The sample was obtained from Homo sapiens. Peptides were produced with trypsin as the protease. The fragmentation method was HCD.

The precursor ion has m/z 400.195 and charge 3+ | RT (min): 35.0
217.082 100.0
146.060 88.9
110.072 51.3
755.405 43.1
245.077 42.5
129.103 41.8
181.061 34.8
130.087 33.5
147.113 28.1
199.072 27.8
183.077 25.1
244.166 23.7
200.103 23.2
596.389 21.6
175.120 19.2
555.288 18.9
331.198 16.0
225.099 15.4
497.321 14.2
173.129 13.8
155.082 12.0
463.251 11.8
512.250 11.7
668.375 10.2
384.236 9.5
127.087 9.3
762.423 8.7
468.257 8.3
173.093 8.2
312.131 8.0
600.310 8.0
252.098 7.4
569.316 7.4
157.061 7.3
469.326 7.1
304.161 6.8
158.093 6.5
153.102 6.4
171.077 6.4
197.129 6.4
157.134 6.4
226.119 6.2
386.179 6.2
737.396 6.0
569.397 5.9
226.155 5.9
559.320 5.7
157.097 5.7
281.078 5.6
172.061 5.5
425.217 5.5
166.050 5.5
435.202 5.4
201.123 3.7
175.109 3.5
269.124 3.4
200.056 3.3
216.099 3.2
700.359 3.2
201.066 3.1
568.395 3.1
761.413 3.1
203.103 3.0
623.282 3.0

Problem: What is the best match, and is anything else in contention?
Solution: DEAQSLSHSPK, near certain, 99%

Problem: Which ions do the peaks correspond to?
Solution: {"imm H": 110.072, "y1-H2O": 129.103, "y1-NH3": 130.087, "y1": 147.113, "y3-H2O++": 157.097, "internal SL-CO": 173.129, "internal AQ": 200.103, "internal SL": 201.123, "internal QS": 216.099, "a2": 217.082, "internal SH": 225.099, "y4-NH3++": 226.119, "y2-H2O": 226.155, "y2": 244.166, "b2": 245.077, "internal SHS": 312.131, "y3": 331.198, "internal SLSH": 425.217, "y4": 468.257, "y5": 555.288, "y6": 668.375, "y7-H2O": 737.396, "y7": 755.405}

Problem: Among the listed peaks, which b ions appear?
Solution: b2.

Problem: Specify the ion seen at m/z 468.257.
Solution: The ion at m/z 468.257 is y4, corresponding to the last 4 residues (HSPK), charge 1+.

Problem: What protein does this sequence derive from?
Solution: PDZ domain-containing protein 8 (PDZD8, Q8NEN9), residues 513 to 523.

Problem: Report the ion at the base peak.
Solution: The identity of the m/z 217.082 peak is a2: the first 2 residues (DE), charge 1+, minus CO.